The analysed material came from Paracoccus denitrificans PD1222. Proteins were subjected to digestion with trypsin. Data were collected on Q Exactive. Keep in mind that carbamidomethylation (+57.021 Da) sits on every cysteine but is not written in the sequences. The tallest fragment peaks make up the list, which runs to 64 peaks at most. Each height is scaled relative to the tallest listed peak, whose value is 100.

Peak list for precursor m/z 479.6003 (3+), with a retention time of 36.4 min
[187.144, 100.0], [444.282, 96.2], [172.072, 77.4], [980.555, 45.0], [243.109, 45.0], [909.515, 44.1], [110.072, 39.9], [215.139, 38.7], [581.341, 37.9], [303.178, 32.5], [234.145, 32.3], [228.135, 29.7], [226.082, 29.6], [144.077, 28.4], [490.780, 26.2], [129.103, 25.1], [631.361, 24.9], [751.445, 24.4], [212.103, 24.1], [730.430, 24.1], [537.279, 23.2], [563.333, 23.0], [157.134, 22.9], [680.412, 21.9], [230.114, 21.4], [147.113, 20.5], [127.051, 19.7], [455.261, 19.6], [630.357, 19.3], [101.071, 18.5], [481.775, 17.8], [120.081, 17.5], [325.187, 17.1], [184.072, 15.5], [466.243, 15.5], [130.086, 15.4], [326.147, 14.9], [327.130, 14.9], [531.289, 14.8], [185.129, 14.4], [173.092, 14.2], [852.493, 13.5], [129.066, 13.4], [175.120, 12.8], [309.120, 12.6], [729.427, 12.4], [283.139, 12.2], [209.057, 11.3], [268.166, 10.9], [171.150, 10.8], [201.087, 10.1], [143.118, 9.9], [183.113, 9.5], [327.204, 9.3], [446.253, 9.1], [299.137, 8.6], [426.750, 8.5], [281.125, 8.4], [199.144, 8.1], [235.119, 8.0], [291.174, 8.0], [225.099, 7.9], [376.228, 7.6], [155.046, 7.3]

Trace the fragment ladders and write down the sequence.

Precursor record: m/z 479.6003 | charge 3+ | neutral mass 1435.779 Da.

y series from the C-terminal end, starting value H2O + H+ (19.018):
y1 147.113: +128.095 = K
y2 234.145: +87.032 = S
y4 444.282: +210.137 = tentatively L/I + P, order unknown
y5 581.341: +137.059 = H
y6 680.412: +99.071 = V
y7 751.445: +71.033 = A
y8 852.493: +101.048 = T
y9 909.515: +57.022 = G
y10 980.555: +71.040 = A
Subtract the last y ion from the whole peptide (MH+): 456.23 = a gap of unknown composition

In the b series, reading runs from the N-terminus and begins at a proton (1.007):
b2 172.072: +171.065 = tentatively G + N, order unknown
b3 243.109: +71.037 = A

From b 243.109, y 980.555 and the neutral mass: 214.13 = tentatively L/I + T, order unknown

What the steps support is <gap 171.065>A<gap 214.13>AGTAVH<gap 210.137>SK; they leave the rest open.

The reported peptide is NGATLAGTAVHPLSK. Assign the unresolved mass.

Gap 171.065 -> NG (171.064)
Gap 214.13 -> TL (214.132)
Gap 210.137 -> PL (210.137)
Calculated mass 1435.778 Da; observed 1435.779 Da.

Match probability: 0.99
Peak labels: y1 +K = 147.113; y2 +S = 234.145; y4 +PL = 444.282; y5 +H = 581.341; y5++ = 291.174; y6 +V = 680.412; y7 +A = 751.445; y7++ = 376.228; y8 +T = 852.493; y8++ = 426.750; y9 +G = 909.515; y9++ = 455.261; y10 +A = 980.555; y10++ = 490.780; b2 +NG = 172.072; b3 +A = 243.109; y1-H2O = 129.103; y1-NH3 = 130.086; y5-H2O = 563.333; y9-H2O++ = 446.253; y10-H2O++ = 481.775; b2-NH3 = 155.046; b3-H2O = 225.099; b3-NH3 = 226.082; b4-H2O = 326.147; b4-NH3 = 327.130; a2 = 144.077; int. LA-CO = 157.134; int. AT = 173.092; int. LA = 185.129; int. TL-CO = 187.144; int. GAT-H2O = 212.103; int. TL = 215.139; int. GAT = 230.114; int. HP = 235.119; imm H = 110.072
Looks chimeric with: GAVVVLDQR [z=2] - b2 = 129.066; y1 = 175.120; b3 = 228.135; y2 = 303.178; b4 = 327.204; y4 = 531.289; y5 = 630.357; y6 = 729.427